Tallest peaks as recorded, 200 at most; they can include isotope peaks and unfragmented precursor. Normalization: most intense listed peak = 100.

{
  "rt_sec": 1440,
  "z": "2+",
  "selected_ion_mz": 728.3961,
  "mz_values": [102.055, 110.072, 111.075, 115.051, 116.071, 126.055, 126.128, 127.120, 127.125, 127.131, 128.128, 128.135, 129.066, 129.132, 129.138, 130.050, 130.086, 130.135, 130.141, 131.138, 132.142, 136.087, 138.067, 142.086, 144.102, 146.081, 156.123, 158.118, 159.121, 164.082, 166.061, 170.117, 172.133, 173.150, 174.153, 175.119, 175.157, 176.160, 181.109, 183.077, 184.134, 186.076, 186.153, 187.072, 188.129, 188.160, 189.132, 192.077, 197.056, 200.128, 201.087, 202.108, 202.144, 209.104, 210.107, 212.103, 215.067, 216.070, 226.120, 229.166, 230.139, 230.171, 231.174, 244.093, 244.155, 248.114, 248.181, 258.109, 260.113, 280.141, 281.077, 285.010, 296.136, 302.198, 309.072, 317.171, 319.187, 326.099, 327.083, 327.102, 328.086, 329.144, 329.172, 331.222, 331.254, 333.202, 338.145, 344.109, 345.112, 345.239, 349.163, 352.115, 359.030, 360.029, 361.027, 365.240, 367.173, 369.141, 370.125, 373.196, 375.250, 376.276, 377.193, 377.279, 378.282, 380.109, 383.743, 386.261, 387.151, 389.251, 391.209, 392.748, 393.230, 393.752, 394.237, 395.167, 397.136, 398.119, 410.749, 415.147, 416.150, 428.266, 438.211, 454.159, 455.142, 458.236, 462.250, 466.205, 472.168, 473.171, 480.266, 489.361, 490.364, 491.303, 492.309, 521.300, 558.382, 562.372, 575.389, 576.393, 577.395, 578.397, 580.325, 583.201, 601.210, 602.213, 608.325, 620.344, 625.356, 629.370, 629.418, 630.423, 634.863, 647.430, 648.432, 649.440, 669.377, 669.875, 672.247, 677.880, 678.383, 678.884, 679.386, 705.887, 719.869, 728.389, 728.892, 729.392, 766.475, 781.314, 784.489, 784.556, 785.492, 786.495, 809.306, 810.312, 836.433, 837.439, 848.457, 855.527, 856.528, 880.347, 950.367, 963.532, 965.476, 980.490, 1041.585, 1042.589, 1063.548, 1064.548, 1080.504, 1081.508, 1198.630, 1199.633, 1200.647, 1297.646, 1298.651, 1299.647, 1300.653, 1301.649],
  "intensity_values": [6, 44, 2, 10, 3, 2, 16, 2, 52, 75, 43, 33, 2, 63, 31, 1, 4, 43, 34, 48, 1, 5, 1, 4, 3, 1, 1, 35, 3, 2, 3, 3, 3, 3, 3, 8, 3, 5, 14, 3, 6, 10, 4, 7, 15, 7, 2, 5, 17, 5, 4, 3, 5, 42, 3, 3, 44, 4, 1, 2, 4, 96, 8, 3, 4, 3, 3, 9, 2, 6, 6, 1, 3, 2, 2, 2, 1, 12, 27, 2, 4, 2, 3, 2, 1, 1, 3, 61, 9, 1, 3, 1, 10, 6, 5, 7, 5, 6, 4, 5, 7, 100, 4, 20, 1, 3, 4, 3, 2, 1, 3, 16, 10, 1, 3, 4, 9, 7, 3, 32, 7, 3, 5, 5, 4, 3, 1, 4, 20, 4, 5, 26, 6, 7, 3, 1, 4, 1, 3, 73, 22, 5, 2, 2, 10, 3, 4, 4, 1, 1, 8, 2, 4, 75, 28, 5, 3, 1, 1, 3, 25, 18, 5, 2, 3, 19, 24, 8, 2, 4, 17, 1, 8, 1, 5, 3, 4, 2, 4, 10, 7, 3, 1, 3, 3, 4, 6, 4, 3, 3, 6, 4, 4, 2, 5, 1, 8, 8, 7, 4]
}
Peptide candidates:
1. (tmt)-YSQK(succ)EDK(tmt) | low
Peak annotations:
- 376.28: y1
- 230.17: intact tag
- 127.13: reporter ion
- 129.13: reporter ion
- 127.13: reporter ion
- 131.14: reporter ion
- 128.13: reporter ion
- 130.14: reporter ion
- 130.14: reporter ion
- 128.14: reporter ion
- 129.14: reporter ion
- 728.89: parent++ iso1
- 377.28: y1 iso1
- 728.39: parent++
- 126.13: reporter ion
- 393.23: b1
- 729.39: parent++ iso2
- 231.17: intact tag iso1
- 365.24: a1
- 491.30: y2
- 102.06: immonium E
- 1080.50: b6
- 480.27: b2
- 848.46: y4
- 620.34: y3
- 608.33: b3
- 836.43: b4
- 1081.51: b6 iso1
- 1063.55: y6
- 394.24: b1 iso1
- 492.31: y2 iso1
- 965.48: b5
- 1064.55: y6 iso1
- 580.33: a3
- 127.12: reporter ion
- 837.44: b4 iso1
- 378.28: y1 iso2
- 132.14: reporter ion iso1

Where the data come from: The sample derives from Mus musculus. Experimental condition: strain: C57BL/6 background; material: tibialis anterior muscle; health: mixed: healthy and Duchenne muscular dystrophy models; multiplexed genotypes: wild type, mdx, mdx52 (3 mice each); fraction: IEF fraction 32. Protease used: trypsin. The instrument in this experiment was Q Exactive; ions were fragmented by HCD.